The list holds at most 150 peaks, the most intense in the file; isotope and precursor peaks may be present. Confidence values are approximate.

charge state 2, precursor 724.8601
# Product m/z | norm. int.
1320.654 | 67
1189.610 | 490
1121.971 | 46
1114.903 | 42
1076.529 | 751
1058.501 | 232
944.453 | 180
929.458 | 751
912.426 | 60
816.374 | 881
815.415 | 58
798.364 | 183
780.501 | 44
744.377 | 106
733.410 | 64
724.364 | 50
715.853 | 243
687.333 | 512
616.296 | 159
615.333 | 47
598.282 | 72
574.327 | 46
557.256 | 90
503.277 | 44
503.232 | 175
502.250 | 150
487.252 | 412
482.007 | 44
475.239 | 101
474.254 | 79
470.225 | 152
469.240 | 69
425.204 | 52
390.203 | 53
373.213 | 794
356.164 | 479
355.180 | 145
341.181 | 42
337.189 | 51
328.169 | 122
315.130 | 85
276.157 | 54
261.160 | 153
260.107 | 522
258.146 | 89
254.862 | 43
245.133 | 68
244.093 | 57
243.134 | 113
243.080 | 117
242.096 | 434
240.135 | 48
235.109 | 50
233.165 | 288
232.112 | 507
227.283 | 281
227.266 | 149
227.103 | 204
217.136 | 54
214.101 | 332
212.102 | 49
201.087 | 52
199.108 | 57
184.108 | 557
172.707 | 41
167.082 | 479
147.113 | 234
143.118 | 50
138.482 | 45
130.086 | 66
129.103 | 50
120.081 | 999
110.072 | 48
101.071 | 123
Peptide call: QMLFLEAENPEK
Confidence: 0.99
Elemental formula: C64H101N15O21S; Explained intensity: 78%; Observed mass: 1447.706 Da; Residues whose order the peaks leave open: L3-F4
Fragment annotation: 101.071: a1 | 120.081: immonium F | 129.103: y1-H2O | 130.086: y1-NH3 | 147.113: y1 | 184.108: NP-CO internal | 199.108: PE-CO internal | 201.087: EA internal | 212.102: NP internal | 217.136: ML-CO internal | 227.103: PE internal | 232.112: a2 | 233.165: LF-CO internal | 242.096: b2-H2O | 243.080: b2-NH3 | 243.134: LE internal | 244.093: EN internal | 245.133: ML internal | 258.146: y2-H2O | 260.107: b2 | 261.160: LF internal | 276.157: y2 | 315.130: AEN internal | 355.180: b3-H2O | 356.164: b3-NH3 | 373.213: y3 | 390.203: FLE internal | 469.240: y4-H2O | 470.225: y4-NH3 | 487.252: y4 | 502.250: b4-H2O | 503.232: b4-NH3 | 598.282: y5-H2O | 615.333: b5-H2O | 616.296: y5 | 687.333: y6 | 715.853: prec-H2O(2+) | 744.377: b6-H2O | 798.364: y7-H2O | 815.415: b7-H2O | 816.374: y7 | 912.426: y8-NH3 | 929.458: y8 | 944.453: b8-H2O | 1058.501: b9-H2O | 1189.610: y10 | 1320.654: y11

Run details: Cleaved with trypsin. For these spectra the fragmentation method was HCD.